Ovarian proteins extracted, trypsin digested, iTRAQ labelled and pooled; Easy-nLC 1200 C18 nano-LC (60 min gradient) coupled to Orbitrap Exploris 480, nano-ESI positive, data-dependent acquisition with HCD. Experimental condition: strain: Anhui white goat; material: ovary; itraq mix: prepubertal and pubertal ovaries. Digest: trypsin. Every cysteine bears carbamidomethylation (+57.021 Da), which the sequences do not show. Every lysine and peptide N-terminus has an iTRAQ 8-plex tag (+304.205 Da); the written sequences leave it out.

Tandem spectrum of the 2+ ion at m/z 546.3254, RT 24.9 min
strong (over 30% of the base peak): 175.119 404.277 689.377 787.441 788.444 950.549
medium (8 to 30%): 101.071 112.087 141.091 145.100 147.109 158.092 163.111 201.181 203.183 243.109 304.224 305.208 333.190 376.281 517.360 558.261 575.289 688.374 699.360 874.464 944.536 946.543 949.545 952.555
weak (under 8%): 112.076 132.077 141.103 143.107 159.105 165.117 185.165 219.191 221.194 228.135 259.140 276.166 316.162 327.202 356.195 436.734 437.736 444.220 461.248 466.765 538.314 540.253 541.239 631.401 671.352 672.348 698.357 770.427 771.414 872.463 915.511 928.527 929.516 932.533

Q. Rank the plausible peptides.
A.
#1 VLNQGTR (0.99)

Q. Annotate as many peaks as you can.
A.
| m/z | ion |
|---|---|
| 404.277 | b1+ |
| 175.119 | y1+ |
| 688.374 | y6+ |
| 158.092 | y1-NH3+ |
| 575.289 | y5+ |
| 101.071 | Imm-Q |
| 333.190 | y3+ |
| 376.281 | a1+ |
| 558.261 | y5-NH3+ |
| 517.360 | b2+ |
| 112.087 | Imm-R-NH3 |
| 461.248 | y4+ |
| 631.401 | b3+ |
| 444.220 | y4-NH3+ |
| 316.162 | y3-NH3+ |
| 259.140 | y2-NH3+ |
| 671.352 | y6-NH3+ |
| 276.166 | y2+ |
| 356.195 | internal LNQ |

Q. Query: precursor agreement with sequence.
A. The computed m/z is 546.3274; the error is therefore -3.6 ppm.